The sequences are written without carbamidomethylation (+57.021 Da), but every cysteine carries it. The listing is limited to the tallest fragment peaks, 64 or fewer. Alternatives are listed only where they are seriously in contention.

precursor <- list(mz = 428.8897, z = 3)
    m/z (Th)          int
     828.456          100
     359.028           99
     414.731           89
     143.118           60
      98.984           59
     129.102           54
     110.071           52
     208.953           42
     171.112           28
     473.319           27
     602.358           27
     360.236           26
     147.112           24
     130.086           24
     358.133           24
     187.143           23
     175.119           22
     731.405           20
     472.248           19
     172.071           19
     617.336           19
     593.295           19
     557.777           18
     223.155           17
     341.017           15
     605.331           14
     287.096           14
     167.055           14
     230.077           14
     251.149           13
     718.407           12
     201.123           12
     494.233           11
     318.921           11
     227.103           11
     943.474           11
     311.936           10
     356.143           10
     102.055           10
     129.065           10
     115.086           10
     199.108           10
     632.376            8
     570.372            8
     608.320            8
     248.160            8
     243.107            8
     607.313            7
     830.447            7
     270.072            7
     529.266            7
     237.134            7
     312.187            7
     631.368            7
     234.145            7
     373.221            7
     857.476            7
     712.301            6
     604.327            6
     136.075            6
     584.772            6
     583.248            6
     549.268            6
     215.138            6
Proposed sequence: VAGNDPEEIGKR
Estimated probability: 99%
Alternative assignments: none close
Modifications: none
Precursor mass error: +0.2 ppm
Matched intensity: 43%
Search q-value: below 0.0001
Organism: Bacillus atrophaeus
Residues whose order the peaks leave open: G10-K11
Fragment ions: 102.055 is immonium E, 143.118 is a2, 171.112 is b2, 175.119 is y1, 243.107 is int. AGN, 287.096 is int. GND, 356.143 is int. PEE, 358.133 is int. AGND, 360.236 is y3, 414.731 is y7++, 472.248 is y8++, 473.319 is y4, 529.266 is y9++, 549.268 is y10-NH3++, 557.777 is y10++, 593.295 is y11++, 602.358 is y5, 731.405 is y6, 828.456 is y7, 943.474 is y8

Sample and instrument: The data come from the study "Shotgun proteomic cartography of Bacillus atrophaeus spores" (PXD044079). The sample material stems from Bacillus atrophaeus ATCC 9372. Proteins were cut into peptides with trypsin. Instrument for these spectra: Q Exactive HF.